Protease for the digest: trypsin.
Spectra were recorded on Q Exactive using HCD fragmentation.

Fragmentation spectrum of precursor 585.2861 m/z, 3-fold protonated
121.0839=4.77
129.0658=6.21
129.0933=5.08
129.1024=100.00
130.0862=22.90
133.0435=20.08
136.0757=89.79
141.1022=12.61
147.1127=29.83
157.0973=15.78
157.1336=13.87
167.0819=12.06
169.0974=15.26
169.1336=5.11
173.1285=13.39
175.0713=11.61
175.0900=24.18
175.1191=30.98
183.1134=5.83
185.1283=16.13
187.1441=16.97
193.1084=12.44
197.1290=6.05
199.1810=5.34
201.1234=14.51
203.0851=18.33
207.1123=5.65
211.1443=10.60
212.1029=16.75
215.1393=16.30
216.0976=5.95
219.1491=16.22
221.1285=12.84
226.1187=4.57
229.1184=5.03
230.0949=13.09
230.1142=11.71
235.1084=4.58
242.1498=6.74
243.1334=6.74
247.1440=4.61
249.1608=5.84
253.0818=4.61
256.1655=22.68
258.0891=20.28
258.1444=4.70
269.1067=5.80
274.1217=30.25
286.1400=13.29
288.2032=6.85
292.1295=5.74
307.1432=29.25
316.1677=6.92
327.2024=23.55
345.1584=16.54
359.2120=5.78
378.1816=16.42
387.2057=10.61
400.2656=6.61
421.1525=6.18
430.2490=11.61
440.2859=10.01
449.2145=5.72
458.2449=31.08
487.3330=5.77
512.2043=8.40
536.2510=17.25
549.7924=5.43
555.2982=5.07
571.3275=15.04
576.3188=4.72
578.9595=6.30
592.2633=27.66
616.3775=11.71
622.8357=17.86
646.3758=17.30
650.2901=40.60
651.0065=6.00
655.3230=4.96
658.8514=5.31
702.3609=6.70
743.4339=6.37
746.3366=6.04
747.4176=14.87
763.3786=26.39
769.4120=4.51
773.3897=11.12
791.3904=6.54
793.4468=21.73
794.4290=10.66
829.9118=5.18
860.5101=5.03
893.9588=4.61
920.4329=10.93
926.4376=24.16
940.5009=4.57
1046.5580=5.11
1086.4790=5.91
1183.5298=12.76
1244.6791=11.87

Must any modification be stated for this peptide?
Yes, modified as follows: carbamidomethylation on C8 and carbamidomethylation on C15.

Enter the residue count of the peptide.
Peptide length = 16 residues.

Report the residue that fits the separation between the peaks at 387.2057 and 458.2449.
The interval measures 71.0392 and matches alanine (A), residue mass 71.0371.

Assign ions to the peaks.
147.1127 -> y1 +K, 307.1432 -> y2 +C[+57.0215], 378.1816 -> y3 +A, 449.2145 -> y4 +A, 536.2510 -> y5 +S, 650.2901 -> y6 +N, 763.3786 -> y7 +L, 926.4376 -> y8 +Y, 1086.4790 -> y9 +C[+57.0215], 1183.5298 -> y10 +P, 592.2633 -> y10^2+, 203.0851 -> b2 +MA, 274.1217 -> b3 +A, 387.2057 -> b4 +I, 458.2449 -> b5 +A, 571.3275 -> b6 +L, 129.1024 -> y1-H2O, 130.0862 -> y1-NH3, 175.0900 -> a2, 359.2120 -> a4, 430.2490 -> a5, 212.1029 -> int(SAA-H2O), 230.1142 -> int(SAA), 256.1655 -> int(AAI), 327.2024 -> int(AAIA), 421.1525 -> int(PC[+57.0215]Y), 133.0435 -> immonium C(cam), 136.0757 -> immonium Y

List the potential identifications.
MAAIALPC[+57.0215]YLNSAAC[+57.0215]K - 99%

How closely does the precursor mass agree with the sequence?
The calculated m/z comes out at 585.2860, for an error of +0.2 ppm.

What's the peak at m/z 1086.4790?
The peak at m/z 1086.4790 comes from y9, that is, the last 9 residues (CYLNSAACK), charge 1+.

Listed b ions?
b2, b3, b4, b5 and b6.